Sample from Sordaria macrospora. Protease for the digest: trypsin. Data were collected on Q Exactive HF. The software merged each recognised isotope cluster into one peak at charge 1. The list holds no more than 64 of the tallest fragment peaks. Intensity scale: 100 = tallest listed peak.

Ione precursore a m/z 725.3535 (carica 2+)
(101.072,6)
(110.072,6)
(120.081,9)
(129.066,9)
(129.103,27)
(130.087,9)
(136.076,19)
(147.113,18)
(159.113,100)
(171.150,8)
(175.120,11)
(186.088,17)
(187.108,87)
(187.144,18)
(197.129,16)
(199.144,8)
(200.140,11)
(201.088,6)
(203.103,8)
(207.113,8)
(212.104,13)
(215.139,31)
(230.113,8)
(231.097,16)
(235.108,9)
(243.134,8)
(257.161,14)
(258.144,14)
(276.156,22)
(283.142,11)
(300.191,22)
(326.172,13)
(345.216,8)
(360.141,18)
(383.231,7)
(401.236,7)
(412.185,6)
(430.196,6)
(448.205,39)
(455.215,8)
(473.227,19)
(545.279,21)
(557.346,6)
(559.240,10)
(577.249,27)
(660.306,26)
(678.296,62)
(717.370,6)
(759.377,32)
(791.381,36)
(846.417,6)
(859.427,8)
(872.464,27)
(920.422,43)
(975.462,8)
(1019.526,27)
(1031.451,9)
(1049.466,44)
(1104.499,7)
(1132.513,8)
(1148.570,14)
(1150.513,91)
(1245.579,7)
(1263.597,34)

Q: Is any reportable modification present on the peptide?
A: The answer is no.

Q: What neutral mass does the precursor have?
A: Subtract 1.00728 from the m/z and multiply the result by 2: 1448.692 Da.

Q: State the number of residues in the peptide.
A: Residues: 13.

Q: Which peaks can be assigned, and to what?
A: 147.113 y1+ +K, 276.156 y2+ +E, 448.205 y4+ +GD, 577.249 y5+ +E, 678.296 y6+ +T, 791.381 y7+ +I, 920.422 y8+ +E, 1049.466 y9+ +E, 1150.513 y10+ +T, 1263.597 y11+ +I, 187.108 b2+ +SV, 300.191 b3+ +I, 401.236 b4+ +T, 129.103 y1-H2O+, 130.087 y1-NH3+, 258.144 y2-H2O+, 430.196 y4-H2O+, 559.240 y5-H2O+, 1031.451 y9-H2O+, 1245.579 y11-H2O+, 383.231 b4-H2O+, 159.113 a2+, 187.144 internal-IT-CO, 197.129 internal-IT-H2O, 203.103 internal-TE-CO, 215.139 internal-IT, 231.097 internal-TE, 243.134 internal-EI, 360.141 internal-TEE, 473.227 internal-ITEE

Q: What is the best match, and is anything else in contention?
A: SVITEEITEGDEK
Confidence in the match: 99%

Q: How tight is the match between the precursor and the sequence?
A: With a calculated m/z of 725.3514, the error comes to +2.9 ppm.

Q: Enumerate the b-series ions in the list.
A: b2, b3 and b4.